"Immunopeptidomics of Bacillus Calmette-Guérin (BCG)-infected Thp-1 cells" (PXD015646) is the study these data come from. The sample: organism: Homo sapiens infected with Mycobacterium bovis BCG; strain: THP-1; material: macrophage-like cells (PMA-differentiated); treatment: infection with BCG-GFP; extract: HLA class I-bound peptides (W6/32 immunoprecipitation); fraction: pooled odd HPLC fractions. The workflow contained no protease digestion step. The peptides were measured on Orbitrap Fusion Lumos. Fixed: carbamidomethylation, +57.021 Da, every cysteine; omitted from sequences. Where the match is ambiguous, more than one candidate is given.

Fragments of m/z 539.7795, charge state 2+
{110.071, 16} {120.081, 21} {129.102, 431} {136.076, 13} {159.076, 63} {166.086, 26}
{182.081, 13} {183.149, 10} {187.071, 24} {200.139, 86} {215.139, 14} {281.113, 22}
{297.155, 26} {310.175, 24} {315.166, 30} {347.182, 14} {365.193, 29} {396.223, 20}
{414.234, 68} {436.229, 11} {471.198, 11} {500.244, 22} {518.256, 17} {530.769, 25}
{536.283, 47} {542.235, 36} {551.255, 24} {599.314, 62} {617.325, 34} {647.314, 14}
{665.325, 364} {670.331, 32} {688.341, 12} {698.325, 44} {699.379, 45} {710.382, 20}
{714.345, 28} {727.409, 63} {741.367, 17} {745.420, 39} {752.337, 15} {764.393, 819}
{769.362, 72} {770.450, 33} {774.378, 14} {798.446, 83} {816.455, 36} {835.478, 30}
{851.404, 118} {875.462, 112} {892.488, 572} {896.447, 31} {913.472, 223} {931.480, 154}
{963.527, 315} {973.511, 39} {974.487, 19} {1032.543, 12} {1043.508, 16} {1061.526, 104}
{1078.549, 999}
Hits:
#1 DAKVERVDF, probability 0.99
Modifications: none | Molecular formula: C47H75N13O16 | Calculated mass: 1077.5455 Da | Precursor error: -1.0 ppm | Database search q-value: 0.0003 | Order taken from the database: none
Matched peaks:
- 120.081: imm. F
- 159.076: a2
- 166.086: y1
- 187.071: b2
- 200.139: internal AK
- 281.113: y2
- 297.155: b3-H2O
- 315.166: b3
- 396.223: b4-H2O
- 414.234: b4
- 500.244: internal ERVD
- 530.769: precursor-H2O^2
- 536.283: y4
- 647.314: y5-H2O
- 665.325: y5
- 699.379: b6
- 764.393: y6
- 770.450: a7
- 798.446: b7
- 875.462: y7-NH3
- 892.488: y7
- 896.447: b8-NH3
- 913.472: b8
- 963.527: y8
- 1078.549: precursor